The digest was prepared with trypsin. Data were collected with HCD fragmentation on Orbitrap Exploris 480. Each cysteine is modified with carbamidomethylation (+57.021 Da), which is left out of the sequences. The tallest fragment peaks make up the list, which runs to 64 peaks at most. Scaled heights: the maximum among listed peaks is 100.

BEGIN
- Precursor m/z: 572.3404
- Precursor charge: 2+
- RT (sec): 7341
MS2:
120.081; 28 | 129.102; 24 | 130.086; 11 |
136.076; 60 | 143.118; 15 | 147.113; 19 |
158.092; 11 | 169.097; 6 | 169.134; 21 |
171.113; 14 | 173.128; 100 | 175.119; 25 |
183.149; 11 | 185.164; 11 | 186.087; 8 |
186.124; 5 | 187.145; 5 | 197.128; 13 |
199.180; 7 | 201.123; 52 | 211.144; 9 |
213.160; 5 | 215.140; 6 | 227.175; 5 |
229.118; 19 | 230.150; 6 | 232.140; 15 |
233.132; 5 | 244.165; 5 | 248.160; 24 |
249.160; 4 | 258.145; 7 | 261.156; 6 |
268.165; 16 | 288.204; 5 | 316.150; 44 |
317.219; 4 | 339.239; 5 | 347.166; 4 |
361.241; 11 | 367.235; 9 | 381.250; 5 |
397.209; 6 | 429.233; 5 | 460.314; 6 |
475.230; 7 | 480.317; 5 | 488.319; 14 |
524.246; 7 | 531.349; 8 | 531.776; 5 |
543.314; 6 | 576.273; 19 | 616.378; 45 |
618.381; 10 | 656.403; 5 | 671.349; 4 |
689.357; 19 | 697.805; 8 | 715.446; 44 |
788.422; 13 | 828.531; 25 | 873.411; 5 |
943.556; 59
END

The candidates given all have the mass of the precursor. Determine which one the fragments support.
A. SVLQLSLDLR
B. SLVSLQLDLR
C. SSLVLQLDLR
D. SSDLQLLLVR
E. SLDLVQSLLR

Answer: E, SLDLVQSLLR. Totals of matched b and y ions: 2 for A, 4 for B, 2 for C, 1 for D and 10 for E.

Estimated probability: 0.99
Fragment annotation:
y1-NH3: 158.092
a2: 173.128
y1: 175.119
int. LV-CO: 185.164
int. LL-CO: 199.180
b2: 201.123
int. LV: 213.160
int. LL: 227.175
int. LD: 229.118
y2: 288.204
b3: 316.150
b4: 429.233
y4: 488.319
y5: 616.378
y6: 715.446
y7: 828.531
y8: 943.556